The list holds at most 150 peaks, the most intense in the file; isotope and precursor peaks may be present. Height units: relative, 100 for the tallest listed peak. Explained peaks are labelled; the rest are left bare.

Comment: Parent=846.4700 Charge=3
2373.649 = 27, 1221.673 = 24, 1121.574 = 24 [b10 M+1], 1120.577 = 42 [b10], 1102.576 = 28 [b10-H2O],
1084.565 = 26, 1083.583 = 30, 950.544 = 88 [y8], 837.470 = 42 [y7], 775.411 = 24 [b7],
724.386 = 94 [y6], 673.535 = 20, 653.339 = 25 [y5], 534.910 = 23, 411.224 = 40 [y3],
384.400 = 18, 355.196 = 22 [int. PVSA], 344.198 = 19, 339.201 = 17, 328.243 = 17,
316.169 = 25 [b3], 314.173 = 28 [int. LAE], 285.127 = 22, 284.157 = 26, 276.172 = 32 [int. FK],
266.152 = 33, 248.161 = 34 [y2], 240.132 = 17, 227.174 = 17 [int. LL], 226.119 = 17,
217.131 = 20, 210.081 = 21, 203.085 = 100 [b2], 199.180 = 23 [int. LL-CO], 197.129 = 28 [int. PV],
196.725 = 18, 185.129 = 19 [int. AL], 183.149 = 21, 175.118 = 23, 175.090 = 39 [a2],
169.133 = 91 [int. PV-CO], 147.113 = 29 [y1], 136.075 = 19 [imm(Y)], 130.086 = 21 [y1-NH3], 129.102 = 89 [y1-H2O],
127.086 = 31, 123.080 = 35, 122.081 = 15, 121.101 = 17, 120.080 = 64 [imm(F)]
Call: AMIFKPSPFTPVSALLLAEIYTK (high)
Modified residues: none
Elemental formula: C122H193N25O31S
Error: -5.3 ppm
Intensity explained: 67%
Bonds covered: 11 of 22
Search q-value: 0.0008
From protein: 4-trimethylaminobutyraldehyde dehydrogenase (Aldh9a1, Q9JLJ3)
Location: 176-198
Protein's organism: Rattus norvegicus

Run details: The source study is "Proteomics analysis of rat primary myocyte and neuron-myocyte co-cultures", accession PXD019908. Sample from Rattus norvegicus. The digesting enzyme was trypsin. The data come from Q Exactive.